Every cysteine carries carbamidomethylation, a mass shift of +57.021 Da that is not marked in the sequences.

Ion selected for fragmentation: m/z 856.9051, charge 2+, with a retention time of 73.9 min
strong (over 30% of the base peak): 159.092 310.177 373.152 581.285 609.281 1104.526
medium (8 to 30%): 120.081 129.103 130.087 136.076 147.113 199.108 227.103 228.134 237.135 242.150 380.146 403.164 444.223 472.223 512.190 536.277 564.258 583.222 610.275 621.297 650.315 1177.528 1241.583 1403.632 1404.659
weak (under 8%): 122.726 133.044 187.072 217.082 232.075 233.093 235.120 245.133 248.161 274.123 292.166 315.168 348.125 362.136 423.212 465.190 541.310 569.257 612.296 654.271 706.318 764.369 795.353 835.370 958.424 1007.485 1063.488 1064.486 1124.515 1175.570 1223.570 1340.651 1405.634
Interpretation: GEWVHPEIDNPEYK - 99%
Molecular formula: C78H109N19O25; Precursor error: +6.7 ppm; Matched intensity: 75%; Cleavages seen: 9 of 13; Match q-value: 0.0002; Taxon: Nematostella vectensis; Order taken from the database: G1-E2, P6-E7, I8-D9, P11-E12
Interpreted peaks:
129.103,y1-H2O
130.087,y1-NH3
136.076,immonium Y
147.113,y1
159.092,immonium W
187.072,b2
199.108,int. PE-CO
227.103,int. PE
235.120,int. HP
237.135,int. VH
292.166,y2-H2O
310.177,y2
373.152,b3
423.212,int. WVH
444.223,a4
472.223,b4
536.277,y4
569.257,int. PEIDN
581.285,a5
609.281,b5
612.296,y10-H2O++
621.297,y10++
650.315,y5
835.370,b7
1063.488,b9
1064.486,b9 M+1
1104.526,y9
1177.528,b10
1223.570,y10-H2O
1241.583,y10
1340.651,y11
1403.632,b12

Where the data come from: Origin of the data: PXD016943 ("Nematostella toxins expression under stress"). Species of origin: Nematostella vectensis. Conditions of this sample: material: whole polyps (3 females pooled); strain: North Carolina population; treatment: control (20 °C, normal conditions). Enzymatic digestion was performed using trypsin. Note that the data were acquired on Q Exactive with HCD fragmentation.